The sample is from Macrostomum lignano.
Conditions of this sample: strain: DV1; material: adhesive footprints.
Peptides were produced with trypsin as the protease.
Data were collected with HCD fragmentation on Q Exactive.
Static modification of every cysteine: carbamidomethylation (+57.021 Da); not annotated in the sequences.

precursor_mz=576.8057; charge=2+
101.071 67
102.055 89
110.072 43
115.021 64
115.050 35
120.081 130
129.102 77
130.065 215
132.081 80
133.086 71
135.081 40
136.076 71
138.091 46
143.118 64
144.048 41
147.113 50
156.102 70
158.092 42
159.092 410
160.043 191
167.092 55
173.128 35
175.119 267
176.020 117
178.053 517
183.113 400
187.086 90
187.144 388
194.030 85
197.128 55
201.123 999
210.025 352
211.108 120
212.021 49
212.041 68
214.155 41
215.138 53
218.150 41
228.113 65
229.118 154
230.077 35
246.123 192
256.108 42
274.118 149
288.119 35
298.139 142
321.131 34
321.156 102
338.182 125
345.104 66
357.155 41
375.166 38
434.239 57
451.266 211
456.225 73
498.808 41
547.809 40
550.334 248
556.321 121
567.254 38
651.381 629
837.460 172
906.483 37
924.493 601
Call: EVSWTVLYR
Certainty: 0.99
Runners-up: nothing close
PTMs: none | Monoisotopic mass: 1151.5975 Da | Error: -0.6 ppm | Matched intensity: 54% | Cleavages seen: 7 of 8 | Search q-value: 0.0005
Ions assigned: 102.055 a_1, 136.076 imm. Y, 158.092 y_1-NH3, 159.092 imm. W, 175.119 y_1, 201.123 a_2, 211.108 b_2-H2O, 229.118 b_2, 246.123 internal SW-CO, 256.108 internal SW-H2O, 274.118 internal SW, 298.139 b_3-H2O, 321.156 y_2-NH3, 338.182 y_2, 357.155 internal SWT-H2O, 375.166 internal SWT, 434.239 y_3-NH3, 451.266 y_3, 550.334 y_4, 651.381 y_5, 837.460 y_6, 906.483 y_7-H2O, 924.493 y_7